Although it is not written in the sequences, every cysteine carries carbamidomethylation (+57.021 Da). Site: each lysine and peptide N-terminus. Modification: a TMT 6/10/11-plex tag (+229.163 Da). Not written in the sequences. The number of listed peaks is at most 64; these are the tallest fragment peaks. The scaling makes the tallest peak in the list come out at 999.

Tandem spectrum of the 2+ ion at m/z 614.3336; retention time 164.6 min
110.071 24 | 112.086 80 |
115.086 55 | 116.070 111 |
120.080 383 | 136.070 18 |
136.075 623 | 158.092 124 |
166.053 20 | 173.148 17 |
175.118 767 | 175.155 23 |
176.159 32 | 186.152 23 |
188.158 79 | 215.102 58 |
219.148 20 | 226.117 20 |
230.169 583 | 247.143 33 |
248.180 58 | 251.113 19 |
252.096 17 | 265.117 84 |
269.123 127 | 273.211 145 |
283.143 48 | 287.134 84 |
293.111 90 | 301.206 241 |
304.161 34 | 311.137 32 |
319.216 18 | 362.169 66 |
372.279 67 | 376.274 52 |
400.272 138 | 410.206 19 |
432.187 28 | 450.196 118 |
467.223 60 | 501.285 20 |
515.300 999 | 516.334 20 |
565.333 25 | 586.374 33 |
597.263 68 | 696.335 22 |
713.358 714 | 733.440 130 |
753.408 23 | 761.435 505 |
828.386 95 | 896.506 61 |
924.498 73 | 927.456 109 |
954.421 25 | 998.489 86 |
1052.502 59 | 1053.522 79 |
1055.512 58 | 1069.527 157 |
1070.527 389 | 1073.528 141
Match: AVDVFYER
Confidence: secure
Alternative assignments: none
Modifications: only the fixed ones
Chemical formula: C54[13C]4H87N12[15N]O16
Theoretical neutral mass: 1226.6498 Da
Precursor error: +2.3 ppm
Backbone bonds with an ion: 6 of 7
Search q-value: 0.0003
Neutral mass: 1226.653 Da
Peak identities: 112.09 = immonium R-NH3; 120.08 = immonium F; 136.08 = immonium Y; 158.09 = y1-NH3; 175.12 = y1; 215.10 = int VD; 219.15 = int VF-CO; 230.17 = whole tag; 247.14 = int VF; 265.12 = int YE-CO; 273.21 = a1; 283.14 = int FY-CO; 287.13 = y2-NH3; 293.11 = int YE; 301.21 = b1; 304.16 = y2; 311.14 = int FY; 362.17 = int DVF; 372.28 = a2; 400.27 = b2; 410.21 = int VFY; 450.20 = y3-NH3; 467.22 = y3; 515.30 = b3; 597.26 = y4-NH3; 696.34 = y5-NH3; 713.36 = y5; 733.44 = a5; 761.44 = b5; 828.39 = y6; 896.51 = a6; 924.50 = b6; 927.46 = y7

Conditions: Sample organism: Chlamydomonas reinhardtii. Sample conditions: method: TMT 6-plex, Q Exactive Plus. The proteins were cleaved with trypsin. Fragmentation = HCD.